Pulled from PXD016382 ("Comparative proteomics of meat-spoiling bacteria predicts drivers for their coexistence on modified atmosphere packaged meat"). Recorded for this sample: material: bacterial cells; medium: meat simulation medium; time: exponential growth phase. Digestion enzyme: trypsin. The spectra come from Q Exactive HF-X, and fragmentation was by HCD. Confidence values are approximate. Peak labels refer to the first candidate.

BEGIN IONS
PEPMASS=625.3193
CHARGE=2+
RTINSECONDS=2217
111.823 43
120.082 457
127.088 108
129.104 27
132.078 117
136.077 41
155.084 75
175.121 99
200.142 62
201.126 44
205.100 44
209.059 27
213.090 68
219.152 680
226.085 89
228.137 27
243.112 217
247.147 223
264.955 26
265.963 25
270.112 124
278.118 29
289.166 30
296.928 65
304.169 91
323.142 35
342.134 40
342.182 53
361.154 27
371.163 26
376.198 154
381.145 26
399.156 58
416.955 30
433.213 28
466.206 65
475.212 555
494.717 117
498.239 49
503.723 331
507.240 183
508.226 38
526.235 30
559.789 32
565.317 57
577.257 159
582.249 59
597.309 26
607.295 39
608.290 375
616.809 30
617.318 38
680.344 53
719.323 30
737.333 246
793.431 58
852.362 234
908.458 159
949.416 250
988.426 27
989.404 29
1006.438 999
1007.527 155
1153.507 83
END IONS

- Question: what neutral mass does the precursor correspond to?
  1248.624 Da = 2 × (m/z − 1.00728).

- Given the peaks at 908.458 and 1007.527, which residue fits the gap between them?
  Subtraction gives 99.069, which matches the residue mass of valine (V) (99.068).

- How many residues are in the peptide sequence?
  The peptide is 10 residues long.

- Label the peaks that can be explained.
  y_1: 175.121
y_4: 565.317
y_5: 680.344
y_6: 793.431
y_7: 908.458
y_8: 1007.527
b_2: 243.112
b_3: 342.182
y_9-NH3++: 559.789
b_2-NH3: 226.085
parent-NH3++: 616.809
immonium F: 120.082

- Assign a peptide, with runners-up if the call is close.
  NQVDIDFKDR
Confidence in the match: near certain
Competing matches: none close

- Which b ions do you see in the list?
  b2 and b3.

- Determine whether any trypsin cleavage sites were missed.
  1 missed, following K8.

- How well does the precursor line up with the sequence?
  Referenced to the computed m/z of 625.3122, the error is +11.3 ppm.

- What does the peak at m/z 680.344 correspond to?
  The m/z 680.344 peak is y_5, meaning the last 5 residues (DFKDR), charge 1+.